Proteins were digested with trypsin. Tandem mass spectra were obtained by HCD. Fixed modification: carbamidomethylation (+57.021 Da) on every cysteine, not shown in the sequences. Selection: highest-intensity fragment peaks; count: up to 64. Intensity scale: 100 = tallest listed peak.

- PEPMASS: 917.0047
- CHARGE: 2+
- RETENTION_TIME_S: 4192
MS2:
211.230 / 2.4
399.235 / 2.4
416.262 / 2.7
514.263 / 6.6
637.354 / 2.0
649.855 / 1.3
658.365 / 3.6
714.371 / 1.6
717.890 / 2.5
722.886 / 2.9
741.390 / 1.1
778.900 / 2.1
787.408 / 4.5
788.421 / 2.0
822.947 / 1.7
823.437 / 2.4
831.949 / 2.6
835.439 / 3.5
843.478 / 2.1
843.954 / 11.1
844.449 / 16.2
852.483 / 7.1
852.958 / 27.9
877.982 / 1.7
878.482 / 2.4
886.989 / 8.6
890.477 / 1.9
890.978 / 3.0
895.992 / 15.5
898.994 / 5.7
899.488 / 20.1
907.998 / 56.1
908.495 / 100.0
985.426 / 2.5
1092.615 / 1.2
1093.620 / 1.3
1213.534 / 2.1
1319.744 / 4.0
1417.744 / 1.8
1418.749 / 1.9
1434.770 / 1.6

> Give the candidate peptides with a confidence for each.
EIRDINRVYREELK (99%)

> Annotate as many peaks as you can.
399.235 [b3]; 514.263 [b4]; 649.855 [b10-NH3++]; 658.365 [b10++]; 714.371 [b11-NH3++]; 717.890 [y11++]; 722.886 [b11++]; 741.390 [b6]; 778.900 [b12-NH3++]; 787.408 [b12++]; 835.439 [b13-NH3++]; 843.478 [y13-H2O++]; 843.954 [b13++]; 844.449 [b13++ 13C]; 852.483 [y13++]; 907.998 [precursor-H2O++]; 908.495 [precursor-NH3++]; 1092.615 [y8]; 1093.620 [y8 13C]; 1319.744 [y10]; 1417.744 [y11-NH3]; 1418.749 [y11-NH3 13C]; 1434.770 [y11]